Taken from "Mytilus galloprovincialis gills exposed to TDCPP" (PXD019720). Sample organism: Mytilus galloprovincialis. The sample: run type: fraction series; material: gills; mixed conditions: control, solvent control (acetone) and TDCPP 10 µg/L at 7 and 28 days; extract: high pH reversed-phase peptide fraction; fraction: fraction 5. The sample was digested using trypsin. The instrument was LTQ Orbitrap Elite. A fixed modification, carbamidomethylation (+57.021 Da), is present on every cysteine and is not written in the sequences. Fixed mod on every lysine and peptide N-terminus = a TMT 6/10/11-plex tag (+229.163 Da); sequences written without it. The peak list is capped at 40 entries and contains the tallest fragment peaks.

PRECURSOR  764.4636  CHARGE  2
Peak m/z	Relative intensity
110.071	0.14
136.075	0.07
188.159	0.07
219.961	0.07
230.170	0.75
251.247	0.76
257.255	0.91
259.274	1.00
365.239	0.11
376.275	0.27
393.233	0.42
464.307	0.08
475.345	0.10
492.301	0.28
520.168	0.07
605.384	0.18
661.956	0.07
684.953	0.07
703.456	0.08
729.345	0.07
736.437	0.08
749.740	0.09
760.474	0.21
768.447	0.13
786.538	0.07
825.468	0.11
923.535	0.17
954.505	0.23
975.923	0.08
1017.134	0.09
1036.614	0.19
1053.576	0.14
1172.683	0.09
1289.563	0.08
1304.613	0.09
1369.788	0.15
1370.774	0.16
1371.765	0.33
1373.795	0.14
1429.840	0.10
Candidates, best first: {"YVLYGEVVK": "very strong, 99%"}
Modifications: only the fixed ones
Calculated mass: 1526.9114 Da
Mass error: +0.8 ppm
Share of listed intensity explained: 42%
From protein: Uncharacterized protein (MGAL_10B002767, A0A8B6EA18)
Location: 46-54
Organism: Mytilus galloprovincialis
Precursor neutral mass: 1526.913 Da
Residues whose order the peaks leave open: none
Annotated peaks:
136.075  imm. Y
230.170  tag ion
365.239  a1
376.275  y1
393.233  b1
464.307  a2
475.345  y2
492.301  b2
605.384  b3
703.456  y4
760.474  y5
768.447  b4
825.468  b5
923.535  y6
954.505  b6
1036.614  y7
1053.576  b7